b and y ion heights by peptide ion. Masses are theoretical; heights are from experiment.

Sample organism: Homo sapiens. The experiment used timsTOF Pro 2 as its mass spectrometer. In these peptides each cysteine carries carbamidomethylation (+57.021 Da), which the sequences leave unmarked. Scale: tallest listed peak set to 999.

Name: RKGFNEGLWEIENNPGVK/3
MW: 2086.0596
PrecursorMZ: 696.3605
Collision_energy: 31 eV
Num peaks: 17
435.738 696 y(8)²⁺
451.746 427 b(8)²⁺
544.785 123 b(9)²⁺
593.299 370 y(10)²⁺
603.336 999 b(5)
609.307 471 b(10)²⁺
628.341 112 y(6)
665.849 561 b(11)²⁺
732.379 270 b(6)
757.384 483 y(7)
787.392 730 b(13)²⁺
789.400 270 b(7)
870.468 550 y(8)
902.484 550 b(8)
999.511 797 y(9)
1185.590 393 y(10)
1217.606 460 b(10)

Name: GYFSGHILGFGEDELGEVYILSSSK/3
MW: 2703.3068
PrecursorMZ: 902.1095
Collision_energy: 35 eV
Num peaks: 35
321.177 674 y(3)
368.160 500 b(3)
399.224 651 y(7)²⁺
408.209 999 y(4)
448.758 279 y(8)²⁺
455.193 883 b(4)
521.293 918 y(5)
541.790 290 y(10)²⁺
598.332 697 y(11)²⁺
634.377 128 y(6)
649.273 337 b(6)
690.815 662 b(13)²⁺
720.367 801 y(13)²⁺
755.336 488 b(14)²⁺
762.357 616 b(7)
797.440 685 y(7)
811.878 709 b(15)²⁺
840.389 395 b(16)²⁺
875.441 128 b(8)
896.509 651 y(8)
904.910 581 b(17)²⁺
915.444 116 y(17)²⁺
932.462 372 b(9)
954.444 743 b(18)²⁺
1025.551 395 y(9)
1035.976 755 b(19)²⁺
1079.531 407 b(10)
1082.573 837 y(10)
1136.552 558 b(11)
1169.084 453 y(22)²⁺
1195.657 116 y(11)
1265.595 395 b(12)
1324.699 476 y(12)
1439.726 290 y(13)
1509.664 453 b(14)

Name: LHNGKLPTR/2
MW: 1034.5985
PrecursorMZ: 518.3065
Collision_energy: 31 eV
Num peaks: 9
251.150 999 b(2)
365.193 526 b(3)
373.219 618 y(3)
486.303 460 y(4)
614.398 683 y(5)
663.394 329 b(6)
671.420 920 y(6)
760.446 565 b(7)
785.463 868 y(7)

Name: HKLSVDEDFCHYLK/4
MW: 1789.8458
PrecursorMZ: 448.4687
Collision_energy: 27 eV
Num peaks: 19
190.126 97 b(3)²⁺
260.197 230 y(2)
266.161 97 b(2)
280.663 999 y(4)²⁺
360.679 469 y(5)²⁺
379.245 495 b(3)
423.260 97 y(3)
491.726 451 y(7)²⁺
556.247 212 y(8)²⁺
560.319 407 y(4)
565.346 177 b(5)
613.761 451 y(9)²⁺
680.373 265 b(6)
720.350 601 y(5)
867.418 106 y(6)
924.442 575 b(8)
982.445 424 y(7)
1226.515 380 y(9)
1231.541 195 b(10)